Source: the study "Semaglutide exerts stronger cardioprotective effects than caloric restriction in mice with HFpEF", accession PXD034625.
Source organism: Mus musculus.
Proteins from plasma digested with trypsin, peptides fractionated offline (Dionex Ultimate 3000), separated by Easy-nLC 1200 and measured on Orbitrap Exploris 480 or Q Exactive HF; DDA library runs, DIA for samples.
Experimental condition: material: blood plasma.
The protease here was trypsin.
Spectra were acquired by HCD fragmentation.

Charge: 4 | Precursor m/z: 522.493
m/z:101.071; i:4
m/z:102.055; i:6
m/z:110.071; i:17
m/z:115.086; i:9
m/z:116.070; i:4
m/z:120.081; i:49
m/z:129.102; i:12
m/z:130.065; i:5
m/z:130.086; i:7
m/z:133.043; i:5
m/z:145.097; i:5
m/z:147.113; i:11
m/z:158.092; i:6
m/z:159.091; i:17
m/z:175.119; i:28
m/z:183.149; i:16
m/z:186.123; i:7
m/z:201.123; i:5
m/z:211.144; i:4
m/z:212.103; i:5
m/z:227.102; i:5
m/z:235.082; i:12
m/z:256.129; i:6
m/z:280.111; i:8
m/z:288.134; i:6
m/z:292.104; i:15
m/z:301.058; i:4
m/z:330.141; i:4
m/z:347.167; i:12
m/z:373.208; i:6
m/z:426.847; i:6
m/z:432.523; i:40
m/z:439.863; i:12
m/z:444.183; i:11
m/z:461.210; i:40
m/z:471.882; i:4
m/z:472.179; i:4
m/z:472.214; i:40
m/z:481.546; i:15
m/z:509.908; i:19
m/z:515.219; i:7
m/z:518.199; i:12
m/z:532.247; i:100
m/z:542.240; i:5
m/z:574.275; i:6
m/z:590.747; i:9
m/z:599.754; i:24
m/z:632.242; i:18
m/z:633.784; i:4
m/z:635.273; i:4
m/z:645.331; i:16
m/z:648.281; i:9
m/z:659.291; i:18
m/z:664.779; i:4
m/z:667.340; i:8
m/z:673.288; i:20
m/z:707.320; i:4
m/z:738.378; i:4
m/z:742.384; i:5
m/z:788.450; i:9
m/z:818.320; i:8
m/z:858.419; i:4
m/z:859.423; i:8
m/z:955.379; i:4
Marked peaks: y1 +R 175.12, y3 +GD 347.17, y4 +N 461.21, y5 +A 532.25, y6 +I 645.33, y7 +P 742.38, b2 +HN[Ammonia-loss] 235.08, b3 +G 292.10, b5 +PE 518.20, b6 +N 632.24, b7 +W 818.32, b8 +H 955.38, b9++ +K 542.24, b10++ +D 599.75, b11++ +F 673.29, b12+++ +P 481.55, y1-NH3 158.09, y3-NH3 330.14, y4-NH3 444.18, y5-NH3 515.22, b10-H2O++ 590.75, b11-NH3++ 664.78, PI-CO internal 183.15, PI internal 211.14, PE internal 227.10, Imm-E 102.06, Imm-H 110.07, Imm-F 120.08, Imm-W 159.09
Top candidate: HN[Ammonia-loss]GPENWHKDFPIANGDR
Confidence in the match: fair